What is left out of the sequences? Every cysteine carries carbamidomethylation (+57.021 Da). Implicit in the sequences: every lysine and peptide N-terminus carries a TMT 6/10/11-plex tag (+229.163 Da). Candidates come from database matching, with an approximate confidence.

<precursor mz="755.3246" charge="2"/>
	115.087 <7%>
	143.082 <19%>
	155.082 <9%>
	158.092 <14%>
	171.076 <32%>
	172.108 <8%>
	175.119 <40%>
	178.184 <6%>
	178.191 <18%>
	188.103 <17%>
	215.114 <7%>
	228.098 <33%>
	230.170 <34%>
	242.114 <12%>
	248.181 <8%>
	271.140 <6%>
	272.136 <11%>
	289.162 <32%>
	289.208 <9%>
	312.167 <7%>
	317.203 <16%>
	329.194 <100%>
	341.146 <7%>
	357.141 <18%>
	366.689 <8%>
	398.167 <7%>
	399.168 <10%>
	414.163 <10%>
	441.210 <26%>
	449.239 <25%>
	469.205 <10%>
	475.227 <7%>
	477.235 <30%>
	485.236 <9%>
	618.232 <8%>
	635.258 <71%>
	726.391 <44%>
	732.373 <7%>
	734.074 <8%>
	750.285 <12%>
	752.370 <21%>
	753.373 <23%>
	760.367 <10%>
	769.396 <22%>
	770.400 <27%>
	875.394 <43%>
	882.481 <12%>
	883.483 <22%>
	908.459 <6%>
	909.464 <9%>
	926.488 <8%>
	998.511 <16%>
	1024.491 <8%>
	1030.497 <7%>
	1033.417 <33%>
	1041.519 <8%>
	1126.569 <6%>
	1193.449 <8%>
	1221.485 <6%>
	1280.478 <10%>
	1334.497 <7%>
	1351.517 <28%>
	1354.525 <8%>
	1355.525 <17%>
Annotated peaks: 175.12 y1 +R, 289.16 y3 +GG, 475.23 y5 +GE, 635.26 y6 +C, 750.29 y7 +D, 1033.42 y9 +PW, 1193.45 y10 +C, 317.20 b1 +S, 477.24 b2 +C, 760.37 b4 +PW, 875.39 b5 +D, 1221.49 b8 +CGE, 158.09 y1-NH3, 215.11 y2-NH3, 272.14 y3-NH3, 618.23 y6-NH3, 289.21 a1, 449.24 a2, 732.37 a4, 399.17 int PWD, 230.17 whole tag
Suggested sequence: SCPWDCGEGGR 99%
Mods: only the fixed ones
Chemical formula: C58[13C]4H93N18[15N]O21S2
Calculated mass: 1508.6339 Da
Bonds covered: 7 of 10
Residues whose order the peaks leave open: P3-W4, G7-E8

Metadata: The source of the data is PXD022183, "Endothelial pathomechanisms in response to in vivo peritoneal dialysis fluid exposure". The sample derives from Homo sapiens. Peptides were produced with trypsin as the protease. Note that the data were acquired on Q Exactive with HCD fragmentation.